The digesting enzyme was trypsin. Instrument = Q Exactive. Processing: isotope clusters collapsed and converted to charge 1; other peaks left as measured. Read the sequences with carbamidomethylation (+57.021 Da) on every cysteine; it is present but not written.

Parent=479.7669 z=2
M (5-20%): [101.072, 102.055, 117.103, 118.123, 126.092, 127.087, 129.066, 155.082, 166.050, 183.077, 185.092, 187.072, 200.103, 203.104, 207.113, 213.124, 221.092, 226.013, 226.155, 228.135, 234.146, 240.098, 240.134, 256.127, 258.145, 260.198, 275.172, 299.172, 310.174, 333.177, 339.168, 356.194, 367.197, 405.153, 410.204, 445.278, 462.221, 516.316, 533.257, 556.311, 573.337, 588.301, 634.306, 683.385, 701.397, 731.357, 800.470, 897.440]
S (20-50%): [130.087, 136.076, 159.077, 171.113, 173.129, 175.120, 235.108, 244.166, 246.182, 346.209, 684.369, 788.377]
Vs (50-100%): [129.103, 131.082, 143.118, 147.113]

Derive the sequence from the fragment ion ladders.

The precursor ion (m/z 479.7669, charge 2+) has a neutral mass of 957.519 Da.

In the y series, reading runs from the C-terminus and begins at water plus a proton (19.018):
y1 147.113: +128.095 = K
y2 275.172: +128.059 = Q
y3 346.209: +71.037 = A
y4 445.278: +99.069 = V
y5 573.337: +128.059 = Q
y6 701.397: +128.060 = Q
y7 800.470: +99.073 = V
MH+ exceeds the last y ion by 158.06, corresponding to tentatively A + S, or G + T, order unknown

From the N-terminus, the b series, with one proton (1.007) as its origin:
b2 159.077: +158.070 = tentatively A + S, or G + T, order unknown
b3 258.145: +99.068 = V
b(n) 684.369: +426.224 = an unassigned stretch
Last b ion to whole peptide (MH+, less water): 256.15 = tentatively K + Q, order unknown

Combined: <158.070>VQQVAQK. These steps give only the mass of each gap.

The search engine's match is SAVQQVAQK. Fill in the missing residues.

- SA: calculated 158.069, observed 158.070
The whole peptide comes to 957.524 Da, against 957.519 measured.

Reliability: probable, 90%
Annotation:
m/z 129.103: y1-H2O
m/z 147.113: y1
m/z 131.082: a2
m/z 159.077: b2
m/z 130.087: y1-NH3
m/z 684.369: b7
m/z 346.209: y3
m/z 258.145: b3
m/z 701.397: y6
m/z 101.072: Imm-Q
m/z 573.337: y5
m/z 556.311: y5-NH3
m/z 445.278: y4
m/z 800.470: y7
m/z 240.134: b3-H2O
m/z 275.172: y2
m/z 356.194: internal VQQ
m/z 299.172: internal AVQ